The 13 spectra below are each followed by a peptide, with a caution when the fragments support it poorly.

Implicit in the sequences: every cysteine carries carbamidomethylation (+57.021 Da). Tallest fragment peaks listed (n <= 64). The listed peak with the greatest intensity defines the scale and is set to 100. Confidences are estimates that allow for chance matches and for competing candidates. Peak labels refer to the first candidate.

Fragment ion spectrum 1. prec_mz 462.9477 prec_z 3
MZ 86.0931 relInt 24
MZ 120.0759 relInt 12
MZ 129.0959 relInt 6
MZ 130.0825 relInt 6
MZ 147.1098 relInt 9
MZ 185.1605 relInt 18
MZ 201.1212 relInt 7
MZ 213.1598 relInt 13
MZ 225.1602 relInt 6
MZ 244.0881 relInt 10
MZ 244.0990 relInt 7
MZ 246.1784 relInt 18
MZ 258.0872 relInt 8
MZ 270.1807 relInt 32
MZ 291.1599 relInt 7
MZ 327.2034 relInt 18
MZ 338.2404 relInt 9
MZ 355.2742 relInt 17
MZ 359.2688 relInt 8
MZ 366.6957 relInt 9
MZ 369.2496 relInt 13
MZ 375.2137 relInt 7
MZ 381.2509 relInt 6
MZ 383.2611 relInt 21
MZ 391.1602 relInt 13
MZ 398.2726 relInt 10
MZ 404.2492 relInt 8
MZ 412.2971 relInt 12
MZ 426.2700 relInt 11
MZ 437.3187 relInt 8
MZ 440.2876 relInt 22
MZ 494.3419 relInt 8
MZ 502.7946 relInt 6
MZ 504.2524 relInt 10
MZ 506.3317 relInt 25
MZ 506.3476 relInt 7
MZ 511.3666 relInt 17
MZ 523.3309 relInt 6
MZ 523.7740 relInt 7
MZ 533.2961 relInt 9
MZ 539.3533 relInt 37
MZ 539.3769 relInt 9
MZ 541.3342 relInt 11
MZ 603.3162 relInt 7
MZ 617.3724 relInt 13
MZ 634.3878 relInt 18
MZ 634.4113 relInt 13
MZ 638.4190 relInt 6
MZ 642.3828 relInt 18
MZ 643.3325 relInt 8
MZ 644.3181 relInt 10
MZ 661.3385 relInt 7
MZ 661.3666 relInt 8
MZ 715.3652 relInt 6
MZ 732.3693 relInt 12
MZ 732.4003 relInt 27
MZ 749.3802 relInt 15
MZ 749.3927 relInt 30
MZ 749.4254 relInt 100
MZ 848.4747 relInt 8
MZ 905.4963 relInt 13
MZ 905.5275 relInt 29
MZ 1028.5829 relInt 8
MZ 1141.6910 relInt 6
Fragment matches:
mz,ion
426.27,y4-H2O
541.33,y5
523.33,y5-H2O
What it could be:
#1 RVRSFISPIPSK (30%)
#2 IAQLIKIDCGKK (10%)

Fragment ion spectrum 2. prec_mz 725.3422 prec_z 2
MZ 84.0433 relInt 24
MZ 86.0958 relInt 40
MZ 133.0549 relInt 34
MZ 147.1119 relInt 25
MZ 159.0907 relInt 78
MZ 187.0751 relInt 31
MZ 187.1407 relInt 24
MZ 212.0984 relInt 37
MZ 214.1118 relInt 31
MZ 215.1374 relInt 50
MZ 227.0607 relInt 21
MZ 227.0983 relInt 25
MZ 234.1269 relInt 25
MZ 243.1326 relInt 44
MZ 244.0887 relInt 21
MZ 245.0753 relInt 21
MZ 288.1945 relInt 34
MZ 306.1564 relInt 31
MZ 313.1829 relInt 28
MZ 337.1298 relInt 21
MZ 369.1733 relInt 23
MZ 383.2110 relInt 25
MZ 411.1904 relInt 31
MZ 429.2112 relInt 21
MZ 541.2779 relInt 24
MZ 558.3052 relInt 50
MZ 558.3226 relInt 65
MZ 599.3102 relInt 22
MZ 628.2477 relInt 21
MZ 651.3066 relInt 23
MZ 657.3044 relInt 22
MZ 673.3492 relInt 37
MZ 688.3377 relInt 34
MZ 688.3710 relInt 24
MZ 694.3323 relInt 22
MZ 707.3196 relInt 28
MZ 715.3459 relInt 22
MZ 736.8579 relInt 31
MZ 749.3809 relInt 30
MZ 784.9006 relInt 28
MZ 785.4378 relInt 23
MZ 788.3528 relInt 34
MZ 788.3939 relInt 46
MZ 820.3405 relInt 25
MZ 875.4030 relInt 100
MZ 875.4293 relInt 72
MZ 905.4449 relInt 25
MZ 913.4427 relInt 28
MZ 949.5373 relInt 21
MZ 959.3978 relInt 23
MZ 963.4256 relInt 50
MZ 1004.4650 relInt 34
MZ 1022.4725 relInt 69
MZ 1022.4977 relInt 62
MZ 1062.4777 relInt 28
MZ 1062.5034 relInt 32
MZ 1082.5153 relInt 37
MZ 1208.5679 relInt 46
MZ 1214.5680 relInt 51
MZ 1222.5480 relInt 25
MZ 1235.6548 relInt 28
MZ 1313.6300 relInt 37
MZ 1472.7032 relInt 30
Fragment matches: none
What it could be: no peptide assigned

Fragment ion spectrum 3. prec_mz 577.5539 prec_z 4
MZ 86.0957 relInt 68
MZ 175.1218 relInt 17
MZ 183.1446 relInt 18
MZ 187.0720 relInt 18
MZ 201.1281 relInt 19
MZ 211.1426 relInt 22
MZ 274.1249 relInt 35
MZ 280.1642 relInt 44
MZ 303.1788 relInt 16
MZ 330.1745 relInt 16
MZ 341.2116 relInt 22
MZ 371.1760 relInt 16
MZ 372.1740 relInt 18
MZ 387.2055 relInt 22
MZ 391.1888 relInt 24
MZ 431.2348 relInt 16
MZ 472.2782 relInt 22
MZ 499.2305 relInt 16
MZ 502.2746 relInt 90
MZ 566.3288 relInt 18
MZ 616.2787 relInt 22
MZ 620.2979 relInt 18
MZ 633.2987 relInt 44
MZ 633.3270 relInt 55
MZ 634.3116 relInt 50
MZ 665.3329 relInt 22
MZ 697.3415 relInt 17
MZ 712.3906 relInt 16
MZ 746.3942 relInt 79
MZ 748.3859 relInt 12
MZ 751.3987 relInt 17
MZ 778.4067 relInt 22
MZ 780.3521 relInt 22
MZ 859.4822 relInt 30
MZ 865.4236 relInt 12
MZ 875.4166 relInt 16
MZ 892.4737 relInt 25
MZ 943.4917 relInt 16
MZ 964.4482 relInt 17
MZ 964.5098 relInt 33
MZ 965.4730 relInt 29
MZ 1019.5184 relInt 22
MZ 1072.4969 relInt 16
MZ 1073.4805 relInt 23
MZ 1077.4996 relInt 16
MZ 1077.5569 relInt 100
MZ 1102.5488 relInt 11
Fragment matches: none
What it could be: unassigned

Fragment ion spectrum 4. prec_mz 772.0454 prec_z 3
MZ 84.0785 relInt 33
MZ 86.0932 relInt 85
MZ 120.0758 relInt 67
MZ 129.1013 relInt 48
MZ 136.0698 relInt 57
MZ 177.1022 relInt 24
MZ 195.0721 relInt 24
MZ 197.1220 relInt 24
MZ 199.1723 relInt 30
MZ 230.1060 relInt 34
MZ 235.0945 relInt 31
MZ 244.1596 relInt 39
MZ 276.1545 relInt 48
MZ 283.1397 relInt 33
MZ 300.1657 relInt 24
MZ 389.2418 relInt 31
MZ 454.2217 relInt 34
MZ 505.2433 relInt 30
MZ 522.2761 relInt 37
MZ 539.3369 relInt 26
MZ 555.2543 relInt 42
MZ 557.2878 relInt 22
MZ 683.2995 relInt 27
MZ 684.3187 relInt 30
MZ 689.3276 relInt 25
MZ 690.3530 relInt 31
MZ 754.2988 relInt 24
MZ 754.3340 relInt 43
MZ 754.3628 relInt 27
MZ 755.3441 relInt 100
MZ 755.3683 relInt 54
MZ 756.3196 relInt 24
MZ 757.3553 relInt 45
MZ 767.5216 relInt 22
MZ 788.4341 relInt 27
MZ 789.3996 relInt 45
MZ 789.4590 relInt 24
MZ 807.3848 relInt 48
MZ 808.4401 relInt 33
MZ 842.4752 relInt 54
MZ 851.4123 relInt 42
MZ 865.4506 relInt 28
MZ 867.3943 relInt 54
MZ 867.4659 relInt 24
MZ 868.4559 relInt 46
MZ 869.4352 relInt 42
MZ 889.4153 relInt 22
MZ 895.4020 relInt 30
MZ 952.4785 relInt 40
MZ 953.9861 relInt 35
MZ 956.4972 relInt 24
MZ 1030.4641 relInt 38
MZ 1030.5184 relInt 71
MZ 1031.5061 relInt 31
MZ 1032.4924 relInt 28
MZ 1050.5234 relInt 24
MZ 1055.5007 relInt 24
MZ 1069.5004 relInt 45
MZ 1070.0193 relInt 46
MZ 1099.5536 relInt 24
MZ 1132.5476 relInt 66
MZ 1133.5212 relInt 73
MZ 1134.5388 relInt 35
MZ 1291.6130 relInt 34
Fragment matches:
mz,ion
755.34,y13^2
129.10,y1-H2O
276.15,y2
389.24,y3
689.33,y12-NH3^2
889.42,y8
What it could be:
#1 KVFKAACDVFCVGDDVNIEK (50%)

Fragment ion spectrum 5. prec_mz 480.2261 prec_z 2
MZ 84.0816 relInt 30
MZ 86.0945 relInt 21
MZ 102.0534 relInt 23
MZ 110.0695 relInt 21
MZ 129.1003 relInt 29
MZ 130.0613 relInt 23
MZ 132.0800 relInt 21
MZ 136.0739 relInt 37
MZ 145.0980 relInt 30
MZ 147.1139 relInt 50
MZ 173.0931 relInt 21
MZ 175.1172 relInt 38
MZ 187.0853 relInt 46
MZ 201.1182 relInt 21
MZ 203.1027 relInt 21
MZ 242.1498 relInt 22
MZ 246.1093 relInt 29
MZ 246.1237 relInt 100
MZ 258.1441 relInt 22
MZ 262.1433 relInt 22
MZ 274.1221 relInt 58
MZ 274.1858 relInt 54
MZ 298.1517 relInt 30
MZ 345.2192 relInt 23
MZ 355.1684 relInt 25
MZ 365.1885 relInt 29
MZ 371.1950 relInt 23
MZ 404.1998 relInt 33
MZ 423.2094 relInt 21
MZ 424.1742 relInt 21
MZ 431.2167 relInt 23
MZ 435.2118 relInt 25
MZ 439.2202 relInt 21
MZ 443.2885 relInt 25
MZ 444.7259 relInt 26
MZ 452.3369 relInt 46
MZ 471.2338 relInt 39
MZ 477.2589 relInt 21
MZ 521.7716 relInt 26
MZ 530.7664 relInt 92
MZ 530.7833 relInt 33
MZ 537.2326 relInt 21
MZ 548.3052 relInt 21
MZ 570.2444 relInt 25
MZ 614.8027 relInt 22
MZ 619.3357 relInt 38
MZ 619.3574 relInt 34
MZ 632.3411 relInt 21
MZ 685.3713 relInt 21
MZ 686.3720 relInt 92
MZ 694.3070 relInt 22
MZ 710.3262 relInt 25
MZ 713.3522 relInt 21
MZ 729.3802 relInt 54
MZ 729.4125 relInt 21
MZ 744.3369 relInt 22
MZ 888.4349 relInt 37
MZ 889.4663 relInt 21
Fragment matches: none
What it could be: no reliable match

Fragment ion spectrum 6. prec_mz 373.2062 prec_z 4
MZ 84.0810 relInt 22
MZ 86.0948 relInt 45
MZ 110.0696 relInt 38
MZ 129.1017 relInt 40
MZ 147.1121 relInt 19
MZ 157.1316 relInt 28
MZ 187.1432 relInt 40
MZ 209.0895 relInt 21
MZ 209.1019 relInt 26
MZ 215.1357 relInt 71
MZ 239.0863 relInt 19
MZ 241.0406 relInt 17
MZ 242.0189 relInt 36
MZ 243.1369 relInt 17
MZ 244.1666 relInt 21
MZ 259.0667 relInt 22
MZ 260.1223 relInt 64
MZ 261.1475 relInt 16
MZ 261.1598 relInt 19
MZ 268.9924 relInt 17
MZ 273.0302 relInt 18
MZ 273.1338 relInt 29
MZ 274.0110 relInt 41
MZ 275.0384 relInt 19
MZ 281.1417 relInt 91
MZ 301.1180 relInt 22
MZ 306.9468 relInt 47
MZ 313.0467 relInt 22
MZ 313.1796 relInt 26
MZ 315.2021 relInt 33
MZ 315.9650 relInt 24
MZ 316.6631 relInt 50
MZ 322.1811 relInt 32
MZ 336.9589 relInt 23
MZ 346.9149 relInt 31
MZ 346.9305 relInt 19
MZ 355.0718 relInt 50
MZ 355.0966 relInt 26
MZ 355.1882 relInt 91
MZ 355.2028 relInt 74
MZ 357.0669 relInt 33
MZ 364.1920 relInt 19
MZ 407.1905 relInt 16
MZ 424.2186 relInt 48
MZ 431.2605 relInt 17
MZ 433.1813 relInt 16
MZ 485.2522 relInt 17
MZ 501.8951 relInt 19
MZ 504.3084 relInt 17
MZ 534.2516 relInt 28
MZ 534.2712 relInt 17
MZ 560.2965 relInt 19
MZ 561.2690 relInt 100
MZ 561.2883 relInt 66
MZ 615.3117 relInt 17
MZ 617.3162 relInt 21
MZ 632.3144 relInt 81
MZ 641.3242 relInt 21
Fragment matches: none
What it could be: no confident match

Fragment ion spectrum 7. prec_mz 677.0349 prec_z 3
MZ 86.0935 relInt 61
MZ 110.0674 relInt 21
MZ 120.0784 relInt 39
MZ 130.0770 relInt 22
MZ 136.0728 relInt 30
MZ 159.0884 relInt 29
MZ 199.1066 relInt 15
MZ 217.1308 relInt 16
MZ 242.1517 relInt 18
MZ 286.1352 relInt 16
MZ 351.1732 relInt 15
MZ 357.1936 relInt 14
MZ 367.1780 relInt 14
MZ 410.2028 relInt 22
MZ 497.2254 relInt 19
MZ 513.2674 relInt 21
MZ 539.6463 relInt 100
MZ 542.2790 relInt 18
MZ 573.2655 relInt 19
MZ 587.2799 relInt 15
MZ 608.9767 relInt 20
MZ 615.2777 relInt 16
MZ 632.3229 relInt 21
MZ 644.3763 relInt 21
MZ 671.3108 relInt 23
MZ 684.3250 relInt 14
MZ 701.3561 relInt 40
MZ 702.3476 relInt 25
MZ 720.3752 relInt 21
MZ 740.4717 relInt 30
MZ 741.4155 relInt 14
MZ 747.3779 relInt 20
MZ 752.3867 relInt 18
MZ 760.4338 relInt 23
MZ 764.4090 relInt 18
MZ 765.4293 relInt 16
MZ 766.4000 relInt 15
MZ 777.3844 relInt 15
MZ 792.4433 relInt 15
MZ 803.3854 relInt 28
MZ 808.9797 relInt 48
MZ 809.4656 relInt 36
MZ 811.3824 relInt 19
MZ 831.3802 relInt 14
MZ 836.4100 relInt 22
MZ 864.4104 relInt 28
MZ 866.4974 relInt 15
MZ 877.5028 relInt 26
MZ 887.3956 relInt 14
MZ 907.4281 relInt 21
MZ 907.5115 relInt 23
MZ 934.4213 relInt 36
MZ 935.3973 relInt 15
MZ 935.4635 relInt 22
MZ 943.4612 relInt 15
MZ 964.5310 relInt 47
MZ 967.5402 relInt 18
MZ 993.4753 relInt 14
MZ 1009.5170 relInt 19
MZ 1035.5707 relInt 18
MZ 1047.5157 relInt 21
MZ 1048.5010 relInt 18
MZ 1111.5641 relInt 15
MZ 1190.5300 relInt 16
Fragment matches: none
What it could be: unassigned

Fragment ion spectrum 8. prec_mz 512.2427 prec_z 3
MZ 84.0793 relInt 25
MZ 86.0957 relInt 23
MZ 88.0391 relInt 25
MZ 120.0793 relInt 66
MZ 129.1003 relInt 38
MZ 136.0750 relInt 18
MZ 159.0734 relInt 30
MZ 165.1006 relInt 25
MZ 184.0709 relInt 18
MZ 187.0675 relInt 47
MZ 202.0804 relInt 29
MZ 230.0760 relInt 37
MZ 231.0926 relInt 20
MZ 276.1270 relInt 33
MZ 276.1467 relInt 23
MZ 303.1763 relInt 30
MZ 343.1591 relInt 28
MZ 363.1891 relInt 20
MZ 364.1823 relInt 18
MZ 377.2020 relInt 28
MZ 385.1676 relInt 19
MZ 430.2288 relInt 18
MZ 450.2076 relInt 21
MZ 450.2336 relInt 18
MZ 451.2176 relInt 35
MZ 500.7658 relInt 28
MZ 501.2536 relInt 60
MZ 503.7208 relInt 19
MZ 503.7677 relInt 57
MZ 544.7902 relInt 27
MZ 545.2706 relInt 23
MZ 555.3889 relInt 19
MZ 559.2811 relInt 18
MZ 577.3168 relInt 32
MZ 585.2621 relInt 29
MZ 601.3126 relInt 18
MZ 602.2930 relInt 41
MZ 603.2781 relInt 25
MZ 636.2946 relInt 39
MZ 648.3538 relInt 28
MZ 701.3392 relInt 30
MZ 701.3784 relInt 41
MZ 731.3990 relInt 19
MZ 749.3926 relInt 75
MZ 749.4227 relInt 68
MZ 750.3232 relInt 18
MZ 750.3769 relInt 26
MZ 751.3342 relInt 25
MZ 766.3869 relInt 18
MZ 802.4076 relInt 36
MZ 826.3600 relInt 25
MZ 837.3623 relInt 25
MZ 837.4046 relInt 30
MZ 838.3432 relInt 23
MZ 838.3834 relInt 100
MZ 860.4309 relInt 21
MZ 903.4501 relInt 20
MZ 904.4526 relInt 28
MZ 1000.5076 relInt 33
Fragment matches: none
What it could be: no confident match

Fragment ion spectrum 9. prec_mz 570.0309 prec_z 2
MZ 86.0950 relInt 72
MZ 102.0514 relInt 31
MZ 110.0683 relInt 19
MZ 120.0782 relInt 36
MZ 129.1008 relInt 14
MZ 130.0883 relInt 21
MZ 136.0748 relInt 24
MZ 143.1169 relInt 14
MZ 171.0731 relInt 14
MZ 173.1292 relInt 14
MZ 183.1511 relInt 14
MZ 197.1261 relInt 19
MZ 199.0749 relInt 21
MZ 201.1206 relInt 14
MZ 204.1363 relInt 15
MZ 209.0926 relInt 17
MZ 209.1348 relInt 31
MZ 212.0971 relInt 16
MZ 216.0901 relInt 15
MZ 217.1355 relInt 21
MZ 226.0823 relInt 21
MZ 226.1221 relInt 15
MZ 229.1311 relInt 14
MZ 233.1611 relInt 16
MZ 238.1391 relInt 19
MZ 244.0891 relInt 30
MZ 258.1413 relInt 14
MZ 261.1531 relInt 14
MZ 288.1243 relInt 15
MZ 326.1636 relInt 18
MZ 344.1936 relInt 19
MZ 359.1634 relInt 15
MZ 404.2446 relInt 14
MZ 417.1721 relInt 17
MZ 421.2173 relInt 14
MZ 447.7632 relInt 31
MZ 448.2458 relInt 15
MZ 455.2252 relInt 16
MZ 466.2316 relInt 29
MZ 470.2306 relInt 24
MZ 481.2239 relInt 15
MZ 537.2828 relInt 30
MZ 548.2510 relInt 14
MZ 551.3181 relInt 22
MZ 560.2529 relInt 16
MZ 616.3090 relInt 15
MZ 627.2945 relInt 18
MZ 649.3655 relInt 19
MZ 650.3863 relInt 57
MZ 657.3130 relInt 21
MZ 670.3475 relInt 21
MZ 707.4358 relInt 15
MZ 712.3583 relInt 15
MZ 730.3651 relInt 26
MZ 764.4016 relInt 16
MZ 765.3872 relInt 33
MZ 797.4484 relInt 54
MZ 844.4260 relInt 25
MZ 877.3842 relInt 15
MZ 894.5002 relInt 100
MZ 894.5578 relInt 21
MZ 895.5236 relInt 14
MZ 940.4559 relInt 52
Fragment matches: none
What it could be: none found

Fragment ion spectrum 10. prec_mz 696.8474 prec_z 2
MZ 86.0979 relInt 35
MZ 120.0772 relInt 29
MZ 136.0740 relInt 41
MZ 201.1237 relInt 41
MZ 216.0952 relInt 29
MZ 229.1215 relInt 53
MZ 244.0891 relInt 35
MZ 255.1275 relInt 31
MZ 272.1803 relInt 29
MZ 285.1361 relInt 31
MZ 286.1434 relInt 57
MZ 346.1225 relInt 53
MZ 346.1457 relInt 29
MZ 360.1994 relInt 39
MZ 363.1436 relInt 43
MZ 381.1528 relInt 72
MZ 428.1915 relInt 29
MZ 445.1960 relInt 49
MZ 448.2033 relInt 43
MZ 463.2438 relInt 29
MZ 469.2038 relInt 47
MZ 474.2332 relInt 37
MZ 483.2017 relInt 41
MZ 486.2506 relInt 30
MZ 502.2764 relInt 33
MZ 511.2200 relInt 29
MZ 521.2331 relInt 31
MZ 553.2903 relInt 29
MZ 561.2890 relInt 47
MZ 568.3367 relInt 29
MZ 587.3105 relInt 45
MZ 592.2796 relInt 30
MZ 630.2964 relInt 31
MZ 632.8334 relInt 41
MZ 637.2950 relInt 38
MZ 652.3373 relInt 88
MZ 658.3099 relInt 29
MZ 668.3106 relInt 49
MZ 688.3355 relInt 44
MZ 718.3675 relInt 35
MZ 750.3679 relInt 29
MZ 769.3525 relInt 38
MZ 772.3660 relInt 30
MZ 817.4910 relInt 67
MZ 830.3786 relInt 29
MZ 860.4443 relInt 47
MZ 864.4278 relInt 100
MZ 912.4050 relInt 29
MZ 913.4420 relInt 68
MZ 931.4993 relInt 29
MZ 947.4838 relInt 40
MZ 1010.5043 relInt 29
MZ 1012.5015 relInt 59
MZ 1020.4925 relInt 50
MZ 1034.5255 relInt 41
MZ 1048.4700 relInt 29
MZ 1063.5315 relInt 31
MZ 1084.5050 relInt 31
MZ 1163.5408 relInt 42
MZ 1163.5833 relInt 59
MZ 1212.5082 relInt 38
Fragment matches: none
What it could be: none found

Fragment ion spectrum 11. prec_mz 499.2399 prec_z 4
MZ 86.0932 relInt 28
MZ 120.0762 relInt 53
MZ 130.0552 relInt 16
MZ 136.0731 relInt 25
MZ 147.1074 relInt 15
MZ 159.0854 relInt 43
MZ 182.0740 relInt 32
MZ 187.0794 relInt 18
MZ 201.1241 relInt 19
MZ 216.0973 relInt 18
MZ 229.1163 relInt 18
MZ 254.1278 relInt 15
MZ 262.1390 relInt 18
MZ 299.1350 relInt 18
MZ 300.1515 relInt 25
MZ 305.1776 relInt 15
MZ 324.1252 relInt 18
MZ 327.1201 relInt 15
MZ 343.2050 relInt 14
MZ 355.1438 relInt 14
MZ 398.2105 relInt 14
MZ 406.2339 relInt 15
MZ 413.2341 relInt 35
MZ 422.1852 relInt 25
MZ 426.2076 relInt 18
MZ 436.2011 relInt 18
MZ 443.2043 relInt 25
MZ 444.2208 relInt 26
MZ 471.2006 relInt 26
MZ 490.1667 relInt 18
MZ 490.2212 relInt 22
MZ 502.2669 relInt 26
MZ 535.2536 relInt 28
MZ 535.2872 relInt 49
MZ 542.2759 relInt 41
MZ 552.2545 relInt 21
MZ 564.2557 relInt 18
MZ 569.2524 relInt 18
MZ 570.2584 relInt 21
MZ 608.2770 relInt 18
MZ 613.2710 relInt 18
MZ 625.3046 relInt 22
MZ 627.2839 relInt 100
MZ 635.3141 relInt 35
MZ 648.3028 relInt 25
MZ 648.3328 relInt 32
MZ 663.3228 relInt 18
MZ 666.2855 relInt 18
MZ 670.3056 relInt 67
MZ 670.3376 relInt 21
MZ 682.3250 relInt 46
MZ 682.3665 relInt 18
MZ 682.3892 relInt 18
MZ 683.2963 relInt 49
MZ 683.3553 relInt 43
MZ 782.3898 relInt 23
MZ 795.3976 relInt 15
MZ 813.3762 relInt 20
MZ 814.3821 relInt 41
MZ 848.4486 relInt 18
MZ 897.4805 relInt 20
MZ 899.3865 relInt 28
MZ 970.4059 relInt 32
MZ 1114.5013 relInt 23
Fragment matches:
mz,ion
670.31,y10^2
542.28,b5
86.09,L/I immonium
300.15,b3
1114.50,y8
201.12,a2
229.12,b2
613.27,y9-NH3^2
398.21,y3
What it could be:
#1 VEAELLPQCWEQINHK (50%)

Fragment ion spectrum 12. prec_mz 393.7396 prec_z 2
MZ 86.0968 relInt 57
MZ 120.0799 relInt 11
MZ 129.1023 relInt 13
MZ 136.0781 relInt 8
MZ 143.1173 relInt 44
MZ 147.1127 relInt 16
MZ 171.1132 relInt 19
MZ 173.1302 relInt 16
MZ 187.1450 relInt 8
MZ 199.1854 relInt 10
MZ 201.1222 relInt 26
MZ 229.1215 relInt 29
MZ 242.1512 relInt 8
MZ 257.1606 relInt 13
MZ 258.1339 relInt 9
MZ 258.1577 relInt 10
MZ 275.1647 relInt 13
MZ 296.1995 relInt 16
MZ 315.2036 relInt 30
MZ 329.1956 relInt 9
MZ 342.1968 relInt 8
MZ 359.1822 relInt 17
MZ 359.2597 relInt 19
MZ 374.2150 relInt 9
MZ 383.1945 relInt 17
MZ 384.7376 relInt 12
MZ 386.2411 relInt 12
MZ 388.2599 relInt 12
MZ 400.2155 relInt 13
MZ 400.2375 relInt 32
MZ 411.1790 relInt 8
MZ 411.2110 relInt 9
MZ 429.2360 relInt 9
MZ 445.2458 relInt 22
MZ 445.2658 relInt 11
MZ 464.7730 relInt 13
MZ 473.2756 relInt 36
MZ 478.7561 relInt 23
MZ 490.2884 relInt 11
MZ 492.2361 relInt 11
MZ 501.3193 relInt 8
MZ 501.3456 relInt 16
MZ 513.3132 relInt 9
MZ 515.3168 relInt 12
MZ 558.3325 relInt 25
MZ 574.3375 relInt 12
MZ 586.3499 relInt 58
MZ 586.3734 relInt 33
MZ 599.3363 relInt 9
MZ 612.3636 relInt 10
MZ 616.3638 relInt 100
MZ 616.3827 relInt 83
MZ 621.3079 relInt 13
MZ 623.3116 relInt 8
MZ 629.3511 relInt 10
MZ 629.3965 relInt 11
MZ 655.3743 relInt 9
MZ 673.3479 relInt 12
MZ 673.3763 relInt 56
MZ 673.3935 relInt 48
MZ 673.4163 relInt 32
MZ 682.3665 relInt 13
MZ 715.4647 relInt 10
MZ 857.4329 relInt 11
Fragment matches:
mz,ion
586.35,y6
86.10,L/I immonium
673.39,y7
473.28,y5
315.20,y3
201.12,b2
173.13,a2
147.11,y1
296.20,b3-H2O
129.10,y1-H2O
386.24,y4
384.74,precursor-H2O^2
655.37,y7-H2O
What it could be:
#1 ISLSAPAK (95%)
Calculated mass: 785.4647 Da; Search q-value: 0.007; Organism: Homo sapiens

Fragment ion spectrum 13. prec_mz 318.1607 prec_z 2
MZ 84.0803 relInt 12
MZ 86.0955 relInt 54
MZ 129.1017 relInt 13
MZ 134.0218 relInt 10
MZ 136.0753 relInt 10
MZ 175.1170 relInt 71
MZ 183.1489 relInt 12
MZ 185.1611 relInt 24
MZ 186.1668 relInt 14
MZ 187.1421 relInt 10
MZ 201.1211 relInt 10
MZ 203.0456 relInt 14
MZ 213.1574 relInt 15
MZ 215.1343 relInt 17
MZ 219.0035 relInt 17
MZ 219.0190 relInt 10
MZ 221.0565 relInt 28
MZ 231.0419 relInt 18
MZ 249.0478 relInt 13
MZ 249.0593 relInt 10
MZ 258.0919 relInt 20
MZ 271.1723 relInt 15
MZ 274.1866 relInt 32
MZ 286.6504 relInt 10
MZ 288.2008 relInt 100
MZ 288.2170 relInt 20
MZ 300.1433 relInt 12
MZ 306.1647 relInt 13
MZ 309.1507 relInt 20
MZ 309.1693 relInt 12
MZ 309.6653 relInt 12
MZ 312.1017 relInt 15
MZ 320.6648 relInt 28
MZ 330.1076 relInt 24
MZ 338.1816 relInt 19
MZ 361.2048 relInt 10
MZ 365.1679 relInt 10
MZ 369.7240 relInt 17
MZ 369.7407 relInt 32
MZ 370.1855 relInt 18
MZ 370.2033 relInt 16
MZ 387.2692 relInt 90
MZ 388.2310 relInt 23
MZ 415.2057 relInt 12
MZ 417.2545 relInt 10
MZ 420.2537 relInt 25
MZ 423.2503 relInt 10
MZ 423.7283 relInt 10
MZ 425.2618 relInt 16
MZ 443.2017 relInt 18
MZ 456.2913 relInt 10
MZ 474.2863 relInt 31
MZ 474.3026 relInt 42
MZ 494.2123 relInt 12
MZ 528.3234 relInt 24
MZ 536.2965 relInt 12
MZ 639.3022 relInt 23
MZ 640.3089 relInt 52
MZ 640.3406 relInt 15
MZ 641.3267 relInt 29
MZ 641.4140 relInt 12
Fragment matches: none
What it could be: no confident match

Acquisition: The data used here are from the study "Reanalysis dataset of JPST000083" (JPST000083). Material from Homo sapiens was analysed. Proteins were subjected to digestion with trypsin. Tandem mass spectra were obtained on TripleTOF 5600.